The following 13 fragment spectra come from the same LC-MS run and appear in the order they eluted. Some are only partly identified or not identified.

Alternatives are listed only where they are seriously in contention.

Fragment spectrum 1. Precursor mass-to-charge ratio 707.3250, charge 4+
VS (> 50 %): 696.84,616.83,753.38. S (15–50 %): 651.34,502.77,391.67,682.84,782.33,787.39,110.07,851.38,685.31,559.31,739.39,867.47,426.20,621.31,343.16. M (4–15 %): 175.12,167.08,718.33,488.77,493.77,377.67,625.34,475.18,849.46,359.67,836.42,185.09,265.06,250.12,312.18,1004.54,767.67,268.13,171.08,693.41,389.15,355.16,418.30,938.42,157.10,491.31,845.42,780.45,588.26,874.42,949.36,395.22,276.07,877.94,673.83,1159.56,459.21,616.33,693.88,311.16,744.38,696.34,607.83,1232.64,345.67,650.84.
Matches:
- [TMTpro]-ISSTSSHIDC[Carbamidomethyl]LPSTSPS[Phospho]PEM[Oxidation]HR (prob. 99%)
Mods: a TMTpro tag on the N-terminus, carbamidomethylation on C10, phosphorylation on S17 and oxidation on M20 | Bond coverage: 16 of 21 | Protein: Ankyrin-repeat and fibronectin type III domain-containing 1 (Ankfn1, A0A571BF63) | Neutral mass: 2825.271 Da
Peak assignments: 110.07 immonium H; 157.10 int(PS-CO); 167.08 int(PS-H2O); 175.12 y1+; 185.09 int(PS); 265.06 int(PS[Phospho]); 276.07 int(DC[Carbamidomethyl]); 311.16 y5-CH4SO++; 312.18 y2+; 343.16 y5++; 377.67 y6-H3PO4++; 389.15 int(IDC[Carbamidomethyl]); 395.22 y3-CH4SO+; 418.30 b1+; 426.20 y7-H3PO4++; 459.21 y3+; 475.18 y7++; 493.77 b7-H2O++; 502.77 b7++; 559.31 b8++; 588.26 y4+; 607.83 b9-H2O++; 616.83 b9++; 621.31 y5-CH4SO+; 685.31 y5+; 693.41 b4+; 696.84 b10++; 744.38 b11-H2O++; 753.38 b11++; 780.45 b5+; 836.42 b13-H2O++; 845.42 b13++; 849.46 b6-H2O+; 851.38 y7-H3PO4+; 867.47 b6+; 938.42 y8-H3PO4+; 949.36 y7+; 1004.54 b7+; 1232.64 b9+

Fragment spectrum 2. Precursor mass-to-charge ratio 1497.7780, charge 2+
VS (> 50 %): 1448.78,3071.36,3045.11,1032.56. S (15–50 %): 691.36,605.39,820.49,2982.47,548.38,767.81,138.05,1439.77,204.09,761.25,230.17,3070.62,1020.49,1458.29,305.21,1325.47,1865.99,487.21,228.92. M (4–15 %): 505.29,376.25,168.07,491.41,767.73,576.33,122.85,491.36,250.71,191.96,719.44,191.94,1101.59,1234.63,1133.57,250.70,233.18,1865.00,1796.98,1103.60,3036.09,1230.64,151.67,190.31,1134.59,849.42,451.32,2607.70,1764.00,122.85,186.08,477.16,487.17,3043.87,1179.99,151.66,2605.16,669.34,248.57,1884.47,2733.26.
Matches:
- [TMTpro]-AEADASGNLTK[TMTpro]ES[Phospho]PDTNGPK[TMTpro] (prob. 99%)
Mods: a TMTpro tag on the N-terminus, a TMTpro tag on K11, phosphorylation on S13 and a TMTpro tag on K20 | Bond coverage: 14 of 19 | Protein: A-kinase anchor protein 12 (Akap12, Q9WTQ5) | Neutral mass: 2993.541 Da
Peak assignments: 305.21 intact tag; 376.25 b1+; 451.32 y1+; 505.29 b2+; 548.38 y2+; 576.33 b3+; 605.39 y3+; 691.36 b4+; 719.44 y4+; 820.49 y5+; 849.42 b6+; 1020.49 b8+; 1032.56 y7+; 1101.59 y8-H3PO4+; 1103.60 y16-H3PO4++; 1133.57 b9+; 1230.64 y9-H3PO4+; 1234.63 b10+; 1448.78 precursor-H3PO4++; 1865.00 b13-H3PO4+; 1865.99 b13-H3PO4+ M+1

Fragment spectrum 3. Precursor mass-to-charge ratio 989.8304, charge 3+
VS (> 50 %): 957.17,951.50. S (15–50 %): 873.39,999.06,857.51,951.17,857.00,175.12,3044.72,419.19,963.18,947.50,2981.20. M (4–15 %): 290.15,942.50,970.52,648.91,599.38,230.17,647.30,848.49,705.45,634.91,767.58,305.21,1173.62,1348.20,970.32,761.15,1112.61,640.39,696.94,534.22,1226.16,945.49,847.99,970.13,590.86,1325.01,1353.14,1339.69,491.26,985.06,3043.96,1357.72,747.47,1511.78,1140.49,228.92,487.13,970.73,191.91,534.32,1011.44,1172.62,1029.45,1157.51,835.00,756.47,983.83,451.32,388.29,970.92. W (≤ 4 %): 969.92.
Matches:
- [TMTpro]-RRPTPATLVLTSDQSS[Phospho]PEIDEDR (prob. 98%)
Mods: a TMTpro tag on the N-terminus and phosphorylation on S16 | Bond coverage: 10 of 22 | Protein: Protein phosphatase 1 regulatory subunit 1A (Ppp1r1a, Q9ERT9) | Neutral mass: 2966.469 Da
Peak assignments: 175.12 y1+; 290.15 y2+; 305.21 intact tag; 419.19 y3+; 534.22 y4+; 534.32 b7-NH3++; 590.86 b8-NH3++; 599.38 b8++; 640.39 b9-NH3++; 647.30 y5+; 648.91 b9++; 696.94 b10-NH3++; 705.45 b10++; 747.47 b11-NH3++; 847.99 b13-H2O++; 848.49 b13-NH3++; 857.00 b13++; 857.51 b13++ M+1; 873.39 y7+; 957.17 precursor-H3PO4+++; 983.83 precursor-H2O+++; 999.06 b16-H3PO4++; 1029.45 y9-H3PO4+; 1157.51 y10-H3PO4+; 1226.16 b20-H3PO4++; 1339.69 b21++; 1348.20 b22-H3PO4++

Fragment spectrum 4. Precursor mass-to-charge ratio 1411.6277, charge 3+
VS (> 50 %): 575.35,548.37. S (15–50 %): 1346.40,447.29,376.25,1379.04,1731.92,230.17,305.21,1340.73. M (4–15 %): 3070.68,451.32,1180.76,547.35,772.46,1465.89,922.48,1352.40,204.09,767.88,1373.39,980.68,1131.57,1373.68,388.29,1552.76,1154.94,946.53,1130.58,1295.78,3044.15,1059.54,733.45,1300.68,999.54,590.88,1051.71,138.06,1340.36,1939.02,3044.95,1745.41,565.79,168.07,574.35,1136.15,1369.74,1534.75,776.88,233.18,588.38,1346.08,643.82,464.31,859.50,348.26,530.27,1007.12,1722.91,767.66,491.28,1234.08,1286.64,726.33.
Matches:
- [TMTpro]-GEGSSSLHASSFTPGTS[Phospho]PTSVSSLDEDS[Phospho]DSSPSHK[TMTpro] (prob. 5%)
- [TMTpro]-GEGSSSLHASSFTPGTS[Phospho]PTS[Phospho]VSSLDEDSDSSPSHK[TMTpro] (prob. 5%)
- [TMTpro]-GEGSSSLHASSFTPGTS[Phospho]PTSVS[Phospho]SLDEDSDSSPSHK[TMTpro] (prob. 5%)
- [TMTpro]-GEGSSSLHASSFTPGTS[Phospho]PTSVSS[Phospho]LDEDSDSSPSHK[TMTpro] (prob. 5%)
- another sequence or form (prob. 80%)
Localization is not certain.
Neutral mass: 4231.861 Da
Peak assignments under the best match: 305.21 intact tag; 451.32 y1+; 491.28 b2+; 530.27 b8++; 565.79 b9++; 588.38 y2+; 643.82 b11-H2O++; 767.88 b13-H2O++; 772.46 y4+; 776.88 b13++; 859.50 y5+; 922.48 b7+; 946.53 y6+; 1059.54 b8+; 1130.58 b9+; 1286.64 b11-H2O+; 1534.75 b13-H2O+; 1552.76 b13+

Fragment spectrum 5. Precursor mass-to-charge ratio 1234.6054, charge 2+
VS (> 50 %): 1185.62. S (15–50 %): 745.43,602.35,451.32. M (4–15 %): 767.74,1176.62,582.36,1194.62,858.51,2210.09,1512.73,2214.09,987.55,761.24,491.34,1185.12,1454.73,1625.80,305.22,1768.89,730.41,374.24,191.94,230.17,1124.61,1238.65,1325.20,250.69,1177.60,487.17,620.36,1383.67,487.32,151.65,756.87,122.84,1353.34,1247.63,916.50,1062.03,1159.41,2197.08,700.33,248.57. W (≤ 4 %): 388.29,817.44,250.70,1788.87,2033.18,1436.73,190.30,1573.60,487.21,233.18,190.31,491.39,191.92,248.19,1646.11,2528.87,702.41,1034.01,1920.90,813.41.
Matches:
- [TMTpro]-S[Phospho]LDGASVSENHEIYMK[TMTpro] (prob. 99%)
Mods: a TMTpro tag on the N-terminus, phosphorylation on S1 and a TMTpro tag on K16 | Bond coverage: 9 of 15 | Neutral mass: 2467.196 Da
Peak assignments: 305.22 intact tag; 451.32 y1+; 487.32 b2-H3PO4+; 582.36 y2+; 602.35 b3-H3PO4+; 700.33 b3+; 730.41 b5-H3PO4+; 745.43 y3+; 756.87 b12-H3PO4++; 813.41 b13-H3PO4++; 817.44 b6-H3PO4+; 858.51 y4+; 916.50 b7-H3PO4+; 987.55 y5+; 1124.61 y6+; 1185.62 precursor-H3PO4++; 1238.65 y7+; 1383.67 b11-H3PO4+; 1436.73 y9-H2O+; 1454.73 y9+; 1512.73 b12-H3PO4+; 1625.80 b13-H3PO4+; 1768.89 y13+; 1788.87 b14-H3PO4+

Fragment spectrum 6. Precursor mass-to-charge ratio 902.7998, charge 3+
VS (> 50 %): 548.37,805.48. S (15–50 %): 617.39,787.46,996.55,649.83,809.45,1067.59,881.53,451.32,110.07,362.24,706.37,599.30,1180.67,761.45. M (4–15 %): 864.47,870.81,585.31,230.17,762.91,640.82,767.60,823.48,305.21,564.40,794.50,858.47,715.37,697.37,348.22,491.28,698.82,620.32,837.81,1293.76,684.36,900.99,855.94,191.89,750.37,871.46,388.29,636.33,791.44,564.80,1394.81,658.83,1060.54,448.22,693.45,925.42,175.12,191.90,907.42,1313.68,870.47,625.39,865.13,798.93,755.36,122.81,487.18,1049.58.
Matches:
- [TMTpro]-GPPPSS[Phospho]PGDHTLLANSTELK[TMTpro] (prob. 60%)
- [TMTpro]-GPPPS[Phospho]SPGDHTLLANSTELK[TMTpro] (prob. 30%)
Localization is not certain.
Protein: Calmin (Clmn, Q8C5W0) | Neutral mass: 2705.378 Da
Peak assignments under the best match: 110.07 immonium H; 305.21 intact tag; 362.24 b1+; 451.32 y1+; 564.40 y2+; 658.83 b11-H3PO4++; 693.45 y3+; 698.82 b11-H2O++; 715.37 b12-H3PO4++; 755.36 b12-H2O++; 794.50 y4+; 809.45 b6-H3PO4+; 881.53 y5+; 907.42 b6+; 1049.58 y7-NH3+

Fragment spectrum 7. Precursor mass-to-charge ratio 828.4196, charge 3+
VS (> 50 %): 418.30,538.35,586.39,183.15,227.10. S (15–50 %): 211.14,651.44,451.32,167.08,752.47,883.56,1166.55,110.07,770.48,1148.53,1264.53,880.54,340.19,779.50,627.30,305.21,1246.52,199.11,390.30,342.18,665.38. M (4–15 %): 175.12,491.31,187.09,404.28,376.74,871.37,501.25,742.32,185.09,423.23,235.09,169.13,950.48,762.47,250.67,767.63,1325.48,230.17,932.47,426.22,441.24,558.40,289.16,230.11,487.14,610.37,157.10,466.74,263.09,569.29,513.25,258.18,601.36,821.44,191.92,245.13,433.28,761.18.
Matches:
- [TMTpro]-VSSSS[Phospho]SESEPELTQLSK[TMTpro] (prob. 55%)
- [TMTpro]-VSSSSS[Phospho]ESEPELTQLSK[TMTpro] (prob. 30%)
Localization is not certain.
Protein: Ankyrin-2 (Ank2, Q8C8R3) | Neutral mass: 2482.237 Da
Peak assignments under the best match: 305.21 intact tag; 340.19 int(PEL); 404.28 b1+; 441.24 int(PELT); 451.32 y1+; 491.31 b2+; 538.35 y2+; 569.29 int(PELTQ); 601.36 y8-H2O++; 610.37 y8++; 651.44 y3+; 665.38 b4+; 762.47 y4-NH3+; 779.50 y4+; 821.44 b6-H3PO4+; 880.54 y5+; 950.48 b7-H3PO4+; 1166.55 b9-H3PO4+; 1246.52 b9-H2O+; 1264.53 b9+

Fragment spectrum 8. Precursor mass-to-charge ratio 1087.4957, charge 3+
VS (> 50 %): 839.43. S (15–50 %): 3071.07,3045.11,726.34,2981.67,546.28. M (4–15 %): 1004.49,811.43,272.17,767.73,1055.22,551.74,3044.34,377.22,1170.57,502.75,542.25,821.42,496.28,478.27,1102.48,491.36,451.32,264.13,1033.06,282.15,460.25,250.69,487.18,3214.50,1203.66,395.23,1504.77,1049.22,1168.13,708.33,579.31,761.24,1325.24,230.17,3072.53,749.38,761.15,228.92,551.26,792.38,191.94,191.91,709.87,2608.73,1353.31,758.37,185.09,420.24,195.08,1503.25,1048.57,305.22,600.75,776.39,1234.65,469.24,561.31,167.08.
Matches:
- [TMTpro]-SSC[Carbamidomethyl]SLPPSLTTSTLASPS[Phospho]PPSS[Phospho]GHSTPR (prob. 30%)
- [TMTpro]-SSC[Carbamidomethyl]SLPPSLTTSTLASPS[Phospho]PPS[Phospho]SGHSTPR (prob. 20%)
- another sequence or form (prob. 50%)
Localization is not certain.
Neutral mass: 3259.465 Da
Peak assignments under the best match: 264.13 int(PPS-H2O); 272.17 y2+; 282.15 int(PPS); 305.22 intact tag; 395.23 int(SLPP); 460.25 y4+; 496.28 int(PPSLT); 502.75 y10-H3PO4++; 551.74 y10++; 708.33 b4-H2O+; 726.34 b4+; 811.43 a5+; 821.42 b5-H2O+; 839.43 b5+; 1004.49 y10-H3PO4+; 1504.77 b12-H2O+

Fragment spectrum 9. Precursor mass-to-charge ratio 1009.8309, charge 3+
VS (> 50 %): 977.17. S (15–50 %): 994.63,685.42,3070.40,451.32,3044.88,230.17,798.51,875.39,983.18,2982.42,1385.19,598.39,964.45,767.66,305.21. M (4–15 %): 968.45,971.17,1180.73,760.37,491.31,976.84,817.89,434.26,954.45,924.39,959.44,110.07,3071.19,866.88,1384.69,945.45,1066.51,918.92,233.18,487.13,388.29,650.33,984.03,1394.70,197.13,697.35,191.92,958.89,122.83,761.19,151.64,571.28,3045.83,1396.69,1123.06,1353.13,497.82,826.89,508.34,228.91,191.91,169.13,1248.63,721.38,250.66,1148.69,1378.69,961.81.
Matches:
- [TMTpro]-ESEAQDSVSRGS[Phospho]DDSVPVISFK[TMTpro] (prob. 75%)
- [TMTpro]-ESEAQDS[Phospho]VSRGSDDSVPVISFK[TMTpro] (prob. 15%)
- [TMTpro]-ESEAQDSVS[Phospho]RGSDDSVPVISFK[TMTpro] (prob. 5%)
Localization is not certain.
Protein: Ribosomal protein S6 kinase delta-1 (Rps6kc1, Q8BLK9) | Neutral mass: 3026.471 Da
Peak assignments under the best match: 169.13 int(VP-CO); 197.13 int(VP); 305.21 intact tag; 434.26 b1+; 451.32 y1+; 497.82 y6++; 598.39 y2+; 650.33 b3+; 685.42 y3+; 697.35 b10++; 721.38 b4+; 760.37 b12-H3PO4++; 798.51 y4+; 817.89 b13-H3PO4++; 866.88 b13++; 875.39 b14-H3PO4++; 918.92 b15-H3PO4++; 924.39 b14++; 958.89 b15-H2O++; 964.45 b6+; 968.45 b16-H3PO4++; 977.17 precursor-H3PO4+++; 994.63 y6+; 1066.51 b18-H3PO4++; 1123.06 b19-H3PO4++; 1180.73 y8+; 1248.63 y21-H3PO4++

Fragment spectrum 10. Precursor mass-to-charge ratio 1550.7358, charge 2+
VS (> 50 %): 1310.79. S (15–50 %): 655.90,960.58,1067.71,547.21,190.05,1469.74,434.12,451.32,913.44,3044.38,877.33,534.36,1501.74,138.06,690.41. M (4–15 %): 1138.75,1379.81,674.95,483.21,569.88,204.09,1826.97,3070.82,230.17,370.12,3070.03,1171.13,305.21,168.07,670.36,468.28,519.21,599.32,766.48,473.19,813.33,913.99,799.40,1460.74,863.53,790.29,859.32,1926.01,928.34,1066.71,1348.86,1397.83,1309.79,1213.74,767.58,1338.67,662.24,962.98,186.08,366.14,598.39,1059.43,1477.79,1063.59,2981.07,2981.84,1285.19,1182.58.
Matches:
- [Acetyl]-M[Oxidation]EDIDQSSLVSSSADS[Phospho]PPRPPPAFK[TMTpro] (prob. 99%)
Mods: acetylation on the N-terminus, oxidation on M1, phosphorylation on S16 and a TMTpro tag on K25 | Bond coverage: 15 of 24 | Protein: Reticulon-4 (Rtn4, Q99P72) | Neutral mass: 3099.457 Da
Peak assignments: 190.05 b1+; 305.21 intact tag; 370.12 b3-CH4SO+; 434.12 b3+; 451.32 y1+; 473.19 int(EDID); 483.21 b4-CH4SO+; 519.21 a4+; 547.21 b4+; 598.39 y2+; 662.24 b5+; 766.48 y4+; 790.29 b6+; 813.33 b7-CH4SO+; 859.32 b7-H2O+; 863.53 y5+; 877.33 b7+; 913.99 y15-H3PO4++; 960.58 y6+; 962.98 y15++; 1059.43 b9-H2O+; 1063.59 y18-H3PO4++; 1171.13 y20-H3PO4++; 1213.74 y8+; 1285.19 y22-H3PO4++; 1310.79 y9+; 1379.81 y10-H3PO4+; 1477.79 y10+; 1501.74 precursor-H3PO4++; 1826.97 y15-H3PO4+

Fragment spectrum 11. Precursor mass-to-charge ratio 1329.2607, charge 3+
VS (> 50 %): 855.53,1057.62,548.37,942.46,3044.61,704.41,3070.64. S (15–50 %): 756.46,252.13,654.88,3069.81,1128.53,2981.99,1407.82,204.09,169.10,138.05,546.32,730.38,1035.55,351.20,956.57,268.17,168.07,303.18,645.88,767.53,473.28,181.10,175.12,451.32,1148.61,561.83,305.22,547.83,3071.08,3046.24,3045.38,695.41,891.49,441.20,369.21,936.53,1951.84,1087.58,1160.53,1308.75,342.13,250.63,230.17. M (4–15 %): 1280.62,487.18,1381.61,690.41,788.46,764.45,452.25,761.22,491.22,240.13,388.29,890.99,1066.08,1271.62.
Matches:
- [TMTpro]-GPSPLVTM[Oxidation]T[Phospho]PAVPAVT[Phospho]PVDEESSDGEPDQEAVQR (prob. 35%)
- [TMTpro]-GPSPLVTM[Oxidation]T[Phospho]PAVPAVTPVDEES[Phospho]SDGEPDQEAVQR (prob. 25%)
- [TMTpro]-GPSPLVTM[Oxidation]T[Phospho]PAVPAVTPVDEESS[Phospho]DGEPDQEAVQR (prob. 20%)
- another sequence or form (prob. 20%)
Localization is not certain.
Neutral mass: 3984.760 Da
Peak assignments under the best match: 175.12 y1+; 268.17 int(PAV); 303.18 y2+; 305.22 intact tag; 342.13 int(EPD); 441.20 int(PVDE); 473.28 y4+; 546.32 b3+; 730.38 y6+; 756.46 b5+; 855.53 b6+; 942.46 y8+; 956.57 b7+; 1128.53 y10+

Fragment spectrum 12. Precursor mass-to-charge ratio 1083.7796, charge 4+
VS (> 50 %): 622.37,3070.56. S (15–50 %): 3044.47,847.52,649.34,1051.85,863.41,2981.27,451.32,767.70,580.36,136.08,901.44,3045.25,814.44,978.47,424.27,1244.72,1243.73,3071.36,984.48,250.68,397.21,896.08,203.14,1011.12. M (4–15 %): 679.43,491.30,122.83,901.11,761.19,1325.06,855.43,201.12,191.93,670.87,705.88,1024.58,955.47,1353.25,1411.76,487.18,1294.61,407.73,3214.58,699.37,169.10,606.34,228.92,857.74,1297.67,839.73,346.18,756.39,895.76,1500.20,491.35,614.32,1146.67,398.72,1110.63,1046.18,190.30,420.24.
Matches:
- [TMTpro]-GHDLSPLASDILTNTSGSMDEGDDY[Phospho]LPPTTPAVEK[TMTpro] (prob. 30%)
- [TMTpro]-GHDLSPLASDILTNTS[Phospho]GSMDEGDDYLPPTTPAVEK[TMTpro] (prob. 20%)
- [TMTpro]-GHDLSPLASDILTNTSGS[Phospho]MDEGDDYLPPTTPAVEK[TMTpro] (prob. 20%)
- [TMTpro]-GHDLSPLASDILTNT[Phospho]SGSMDEGDDYLPPTTPAVEK[TMTpro] (prob. 10%)
- another sequence or form (prob. 20%)
Localization is not certain.
Neutral mass: 4331.089 Da
Peak assignments under the best match: 136.08 immonium Y; 397.21 int(PPTT); 398.72 b5-H2O++; 407.73 b5++; 424.27 y5++; 451.32 y1+; 580.36 y2+; 614.32 b3+; 622.37 y9++; 649.34 b10++; 679.43 y3+; 705.88 b11++; 814.44 b5+; 847.52 y5+; 1024.58 b7+; 1146.67 y8+; 1243.73 y9+; 1244.72 y9+ M+1; 1297.67 b10+; 3071.36 b26-H2O+

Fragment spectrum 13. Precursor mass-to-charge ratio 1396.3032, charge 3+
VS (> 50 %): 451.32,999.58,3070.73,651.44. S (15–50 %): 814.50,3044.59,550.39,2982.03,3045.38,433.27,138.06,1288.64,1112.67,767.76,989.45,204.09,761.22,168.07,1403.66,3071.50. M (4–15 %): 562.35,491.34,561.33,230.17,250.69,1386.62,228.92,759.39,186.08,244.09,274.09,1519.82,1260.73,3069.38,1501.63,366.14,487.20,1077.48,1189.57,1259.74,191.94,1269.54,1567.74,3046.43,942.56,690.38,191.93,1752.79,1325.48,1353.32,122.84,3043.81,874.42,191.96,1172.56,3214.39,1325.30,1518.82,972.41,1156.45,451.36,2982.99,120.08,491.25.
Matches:
- [TMTpro]-QQES[Phospho]DDSLVDYGEGGEGQFNEDGSFIGQYTVK[TMTpro] (prob. 99%)
Mods: a TMTpro tag on the N-terminus, phosphorylation on S4 and a TMTpro tag on K32 | Bond coverage: 15 of 31 | Protein: Neurofascin (Nfasc, Q810U3) | Neutral mass: 4185.888 Da
Peak assignments: 120.08 immonium F; 244.09 int(NE); 433.27 b1+; 451.32 y1+; 491.25 int(LVDY); 550.39 y2+; 561.33 b2+; 651.44 y3+; 690.38 b3+; 759.39 b4-H3PO4+; 814.50 y4+; 874.42 b5-H3PO4+; 942.56 y5+; 972.41 b5+; 989.45 b6-H3PO4+; 999.58 y6+; 1112.67 y7+; 1156.45 b7-H2O+; 1189.57 b8-H3PO4+; 1259.74 y8+; 1260.73 y8+ M+1; 1269.54 b8-H2O+; 1288.64 b9-H3PO4+; 1386.62 b9+; 1403.66 b10-H3PO4+; 1501.63 b10+; 1518.82 y11+; 1519.82 y11+ M+1; 1752.79 b13-H3PO4+

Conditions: Sample origin: Mus musculus. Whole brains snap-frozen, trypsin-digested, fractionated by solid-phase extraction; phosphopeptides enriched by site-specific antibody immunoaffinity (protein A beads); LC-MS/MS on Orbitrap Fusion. Recorded for this sample: material: whole brain; time: postnatal day 21; extract: phosphopeptide immunoaffinity enrichment. The protein sample was treated with trypsin for digestion. Spectra were recorded on Orbitrap Fusion using HCD fragmentation.